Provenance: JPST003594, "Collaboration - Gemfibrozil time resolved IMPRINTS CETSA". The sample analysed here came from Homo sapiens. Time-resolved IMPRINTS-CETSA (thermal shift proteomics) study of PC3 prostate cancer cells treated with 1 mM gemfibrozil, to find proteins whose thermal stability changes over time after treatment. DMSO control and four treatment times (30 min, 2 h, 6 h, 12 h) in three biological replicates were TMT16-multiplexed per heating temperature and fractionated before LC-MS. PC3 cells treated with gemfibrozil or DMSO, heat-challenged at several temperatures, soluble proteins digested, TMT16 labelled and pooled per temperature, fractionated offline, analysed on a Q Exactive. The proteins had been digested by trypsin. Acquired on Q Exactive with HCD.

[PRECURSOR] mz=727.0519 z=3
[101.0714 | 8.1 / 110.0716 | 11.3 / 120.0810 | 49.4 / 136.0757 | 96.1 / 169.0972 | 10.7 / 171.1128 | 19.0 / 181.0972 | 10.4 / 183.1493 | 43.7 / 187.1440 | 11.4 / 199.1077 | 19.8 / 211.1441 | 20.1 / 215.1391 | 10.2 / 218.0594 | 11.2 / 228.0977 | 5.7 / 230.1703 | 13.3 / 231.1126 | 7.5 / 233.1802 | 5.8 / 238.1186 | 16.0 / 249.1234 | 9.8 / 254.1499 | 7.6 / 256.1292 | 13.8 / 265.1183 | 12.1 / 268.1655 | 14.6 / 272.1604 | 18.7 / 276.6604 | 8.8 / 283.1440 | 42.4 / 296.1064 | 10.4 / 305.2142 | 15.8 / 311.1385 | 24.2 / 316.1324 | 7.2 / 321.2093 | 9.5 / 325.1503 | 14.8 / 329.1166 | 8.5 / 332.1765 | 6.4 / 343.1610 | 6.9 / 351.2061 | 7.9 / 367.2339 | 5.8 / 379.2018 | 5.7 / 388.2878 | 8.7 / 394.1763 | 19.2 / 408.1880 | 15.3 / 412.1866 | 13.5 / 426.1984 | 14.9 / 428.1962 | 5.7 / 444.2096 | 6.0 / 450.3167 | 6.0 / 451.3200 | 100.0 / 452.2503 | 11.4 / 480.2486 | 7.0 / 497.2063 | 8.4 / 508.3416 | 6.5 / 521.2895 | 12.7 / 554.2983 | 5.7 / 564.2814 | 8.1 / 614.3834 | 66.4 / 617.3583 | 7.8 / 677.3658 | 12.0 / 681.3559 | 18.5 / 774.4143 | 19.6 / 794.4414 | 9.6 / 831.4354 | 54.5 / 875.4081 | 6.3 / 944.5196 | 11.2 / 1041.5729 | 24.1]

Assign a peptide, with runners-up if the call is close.
YFTLGLPTGSTPLGC(cam)YK(tmtpro)
Conf.: firm
Not ruled out: none in contention

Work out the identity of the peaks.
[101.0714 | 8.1 [none] / 110.0716 | 11.3 [none] / 120.0810 | 49.4 [Imm-F] / 136.0757 | 96.1 [Imm-Y] / 169.0972 | 10.7 [none] / 171.1128 | 19.0 [internal LG] / 181.0972 | 10.4 [internal PT-H2O] / 183.1493 | 43.7 [internal LP-CO] / 187.1440 | 11.4 [internal TL-CO] / 199.1077 | 19.8 [internal PT] / 211.1441 | 20.1 [internal LP] / 215.1391 | 10.2 [internal TL] / 218.0594 | 11.2 [internal GC(cam)] / 228.0977 | 5.7 [none] / 230.1703 | 13.3 [none] / 231.1126 | 7.5 [internal FT-H2O] / 233.1802 | 5.8 [none] / 238.1186 | 16.0 [internal PTG-H2O] / 249.1234 | 9.8 [internal FT] / 254.1499 | 7.6 [internal TLG-H2O] / 256.1292 | 13.8 [internal PTG] / 265.1183 | 12.1 [none] / 268.1655 | 14.6 [internal GLP] / 272.1604 | 18.7 [internal TLG] / 276.6604 | 8.8 [none] / 283.1440 | 42.4 [a2] / 296.1064 | 10.4 [none] / 305.2142 | 15.8 [tag ion] / 311.1385 | 24.2 [b2] / 316.1324 | 7.2 [none] / 321.2093 | 9.5 [none] / 325.1503 | 14.8 [none] / 329.1166 | 8.5 [none] / 332.1765 | 6.4 [none] / 343.1610 | 6.9 [internal PTGS] / 351.2061 | 7.9 [none] / 367.2339 | 5.8 [none] / 379.2018 | 5.7 [y3-NH3^2] / 388.2878 | 8.7 [none] / 394.1763 | 19.2 [b3-H2O] / 408.1880 | 15.3 [none] / 412.1866 | 13.5 [b3] / 426.1984 | 14.9 [none] / 428.1962 | 5.7 [internal PLGC(cam)] / 444.2096 | 6.0 [internal PTGST] / 450.3167 | 6.0 [none] / 451.3200 | 100.0 [y1] / 452.2503 | 11.4 [none] / 480.2486 | 7.0 [none] / 497.2063 | 8.4 [none] / 508.3416 | 6.5 [none] / 521.2895 | 12.7 [y6^2] / 554.2983 | 5.7 [none] / 564.2814 | 8.1 [b5-H2O] / 614.3834 | 66.4 [y2] / 617.3583 | 7.8 [none] / 677.3658 | 12.0 [b6-H2O] / 681.3559 | 18.5 [none] / 774.4143 | 19.6 [y3] / 794.4414 | 9.6 [none] / 831.4354 | 54.5 [y4] / 875.4081 | 6.3 [none] / 944.5196 | 11.2 [y5] / 1041.5729 | 24.1 [y6]]

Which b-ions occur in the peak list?
b2 and b3.

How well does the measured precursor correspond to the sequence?
The calculated m/z is 727.0525, so the error is -0.8 ppm.

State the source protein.
Glucosamine-6-phosphate deaminase 1 (GNPDA1, P46926), residues 34 to 50 (other genes whose proteins hold it: 1).